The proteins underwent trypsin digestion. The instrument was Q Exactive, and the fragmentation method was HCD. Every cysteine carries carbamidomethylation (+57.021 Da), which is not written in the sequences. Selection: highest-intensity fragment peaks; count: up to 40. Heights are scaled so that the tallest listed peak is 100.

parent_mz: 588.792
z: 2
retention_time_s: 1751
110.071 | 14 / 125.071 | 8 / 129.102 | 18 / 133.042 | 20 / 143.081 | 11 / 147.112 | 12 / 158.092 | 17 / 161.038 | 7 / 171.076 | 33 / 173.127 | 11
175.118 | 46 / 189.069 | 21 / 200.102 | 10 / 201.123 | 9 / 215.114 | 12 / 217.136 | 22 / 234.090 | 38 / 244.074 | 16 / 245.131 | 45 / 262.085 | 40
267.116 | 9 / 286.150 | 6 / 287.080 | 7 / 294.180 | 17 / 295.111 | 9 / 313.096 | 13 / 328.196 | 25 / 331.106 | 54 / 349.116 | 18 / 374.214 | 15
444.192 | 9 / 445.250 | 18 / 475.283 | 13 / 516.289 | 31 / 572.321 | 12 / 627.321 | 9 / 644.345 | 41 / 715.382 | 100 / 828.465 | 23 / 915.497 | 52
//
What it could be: {"CTSIAQAAAQR": "99%"}
Modified residues: only the fixed ones; Calculated mass: 1175.5717 Da; Explained intensity: 67%; Bonds covered: 8 of 10; Neutral mass: 1175.569 Da
Peaks accounted for: a1 = 133.042 | int. AA = 143.081 | y1-17 = 158.092 | int. SI-28 = 173.127 | y1 = 175.118 | int. AQ = 200.102 | int. SI = 201.123 | a2 = 234.090 | b2-18 = 244.074 | b2 = 262.085 | y2-17 = 286.150 | b3-18 = 331.106 | b3 = 349.116 | y3 = 374.214 | b4-18 = 444.192 | y4 = 445.250 | y5 = 516.289 | y6-17 = 627.321 | y6 = 644.345 | y7 = 715.382 | y8 = 828.465 | y9 = 915.497